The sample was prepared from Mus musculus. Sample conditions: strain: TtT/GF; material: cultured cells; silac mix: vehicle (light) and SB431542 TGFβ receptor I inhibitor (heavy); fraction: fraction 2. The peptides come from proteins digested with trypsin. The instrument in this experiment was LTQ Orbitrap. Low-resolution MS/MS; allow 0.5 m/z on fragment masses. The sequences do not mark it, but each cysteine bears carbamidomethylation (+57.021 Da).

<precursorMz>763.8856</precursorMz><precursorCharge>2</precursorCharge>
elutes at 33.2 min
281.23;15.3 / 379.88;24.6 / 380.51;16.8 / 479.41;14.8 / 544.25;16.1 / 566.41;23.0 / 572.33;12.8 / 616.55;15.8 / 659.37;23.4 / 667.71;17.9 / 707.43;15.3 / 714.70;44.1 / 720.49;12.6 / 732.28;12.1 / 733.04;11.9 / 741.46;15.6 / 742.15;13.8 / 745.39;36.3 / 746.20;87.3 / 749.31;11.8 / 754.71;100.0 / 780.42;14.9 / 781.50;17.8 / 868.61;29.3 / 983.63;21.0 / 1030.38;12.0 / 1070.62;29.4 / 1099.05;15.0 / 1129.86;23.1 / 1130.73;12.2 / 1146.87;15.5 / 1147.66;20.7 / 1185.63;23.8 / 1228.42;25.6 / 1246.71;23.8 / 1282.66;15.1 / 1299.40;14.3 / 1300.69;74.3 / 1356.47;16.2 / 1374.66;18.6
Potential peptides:
  ILDDSDSNTSVVQK[+6.0201], very high, 99%
PTMs: a heavy SILAC label on K14
Monoisotopic mass: 1525.7567 Da
Error: -0.0 ppm
Protein: E3 SUMO-protein ligase RanBP2 (Ranbp2, Q9ERU9)
Protein's organism: Mus musculus
Order not shown by the fragments: none
Matched peaks: y_2 = 281.23 | y_3 = 380.51 | y_4 = 479.41 | y_5 = 566.41 | y_6 = 667.71 | y_7 = 781.50 | y_8 = 868.61 | y_9 = 983.63 | y_10 = 1070.62 | y_11 = 1185.63 | y_12 = 1300.69 | y_13++ = 707.43 | b_5 = 544.25 | b_6 = 659.37 | b_7 = 746.20 | b_11 = 1147.66 | b_12 = 1246.71 | b_13 = 1374.66 | y_12-H2O = 1282.66 | b_10-H2O = 1030.38 | p-H2O++ = 754.71